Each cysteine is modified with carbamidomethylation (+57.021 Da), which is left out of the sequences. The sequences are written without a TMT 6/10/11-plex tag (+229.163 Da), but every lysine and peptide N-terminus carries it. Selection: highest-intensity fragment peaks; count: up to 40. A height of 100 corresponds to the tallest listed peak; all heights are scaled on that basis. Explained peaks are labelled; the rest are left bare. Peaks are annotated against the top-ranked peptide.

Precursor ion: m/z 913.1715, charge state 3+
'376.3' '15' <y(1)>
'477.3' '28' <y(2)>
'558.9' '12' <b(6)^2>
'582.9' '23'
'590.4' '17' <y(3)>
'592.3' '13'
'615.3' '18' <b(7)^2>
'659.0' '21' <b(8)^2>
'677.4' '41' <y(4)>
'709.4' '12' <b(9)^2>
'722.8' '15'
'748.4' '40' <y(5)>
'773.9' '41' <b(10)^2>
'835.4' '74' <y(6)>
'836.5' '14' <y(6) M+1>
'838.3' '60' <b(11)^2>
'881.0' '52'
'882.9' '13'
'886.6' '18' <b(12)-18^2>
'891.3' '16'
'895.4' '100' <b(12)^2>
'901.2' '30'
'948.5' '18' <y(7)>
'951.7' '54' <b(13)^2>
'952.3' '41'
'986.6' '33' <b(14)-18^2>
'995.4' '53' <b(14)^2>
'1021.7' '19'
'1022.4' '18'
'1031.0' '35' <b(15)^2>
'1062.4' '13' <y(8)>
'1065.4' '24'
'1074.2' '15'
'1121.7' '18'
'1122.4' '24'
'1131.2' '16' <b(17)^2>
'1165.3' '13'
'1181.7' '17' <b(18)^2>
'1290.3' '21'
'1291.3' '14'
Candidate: CKPSQGLSTEENLSASITK
Conf.: 99%
Monoisotopic mass: 2736.4936 Da
Error: -0.4 ppm
Share of listed intensity explained: 67%
Bonds covered: 13 of 18
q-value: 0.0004
Residues the ladder does not order: C1-G6

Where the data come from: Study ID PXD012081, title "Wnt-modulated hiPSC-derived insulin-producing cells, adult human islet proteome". organism=Homo sapiens. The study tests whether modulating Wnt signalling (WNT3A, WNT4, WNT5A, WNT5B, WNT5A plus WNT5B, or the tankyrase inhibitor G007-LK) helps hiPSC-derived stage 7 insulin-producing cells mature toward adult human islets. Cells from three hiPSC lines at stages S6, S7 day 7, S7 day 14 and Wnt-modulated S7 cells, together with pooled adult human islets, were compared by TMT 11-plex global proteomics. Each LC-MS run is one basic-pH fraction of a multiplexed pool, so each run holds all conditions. Sample details: run type: fraction series; material: hiPSC-derived pancreatic endocrine cells and adult pancreatic islets (mixed in TMT pool); extract: basic pH reversed-phase peptide fraction. The proteins had been digested by trypsin. Acquisition: CID on Orbitrap Fusion. Fragments were measured at unit resolution, so match them within 0.5 m/z.